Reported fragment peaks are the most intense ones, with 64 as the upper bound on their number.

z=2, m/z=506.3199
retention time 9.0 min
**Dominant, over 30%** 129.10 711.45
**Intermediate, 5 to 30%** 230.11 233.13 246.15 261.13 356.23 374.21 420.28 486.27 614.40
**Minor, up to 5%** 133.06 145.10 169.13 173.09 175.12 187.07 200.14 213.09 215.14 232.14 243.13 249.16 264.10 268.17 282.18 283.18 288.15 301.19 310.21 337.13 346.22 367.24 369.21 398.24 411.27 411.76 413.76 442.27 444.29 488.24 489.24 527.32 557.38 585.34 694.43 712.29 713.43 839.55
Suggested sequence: TAKPGIVIGR
P(correct): 99%
Runners-up: none found
Formula: C45H82N14O12
Precursor mass error: +1.6 ppm
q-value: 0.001
Precursor neutral mass: 1010.625 Da
Order not shown by the fragments: T1-A2, V7-I8
Marked peaks:
  145.10 a2
  173.09 b2
  175.12 y1
  200.14 internal-AK
  232.14 y2
  268.17 internal-PGI
  283.18 b3-H2O
  301.19 b3
  356.23 y7 2+
  367.24 internal-PGIV
  398.24 b4
  411.76 y8-NH3 2+
  420.28 y8 2+
  444.29 y4
  557.38 y5
  614.40 y6
  694.43 y7-NH3
  711.45 y7
  839.55 y8

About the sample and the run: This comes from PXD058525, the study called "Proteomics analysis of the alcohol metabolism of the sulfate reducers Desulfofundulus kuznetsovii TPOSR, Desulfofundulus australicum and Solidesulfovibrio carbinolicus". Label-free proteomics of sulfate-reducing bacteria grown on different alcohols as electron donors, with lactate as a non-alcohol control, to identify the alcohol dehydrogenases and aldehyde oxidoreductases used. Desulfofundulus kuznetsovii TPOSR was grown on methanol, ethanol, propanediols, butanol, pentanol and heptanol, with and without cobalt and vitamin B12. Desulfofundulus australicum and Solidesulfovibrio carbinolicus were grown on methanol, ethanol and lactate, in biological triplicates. Experimental condition: organism: Desulfofundulus kuznetsovii; strain: TPOSR; material: cells; genotype: wild type; treatment: electron donor: lactate (control); dose: 20 mM; time: mid-exponential phase; setting: 55 °C. Digested with trypsin. MS instrument: Orbitrap Exploris 480 | fragmentation: HCD.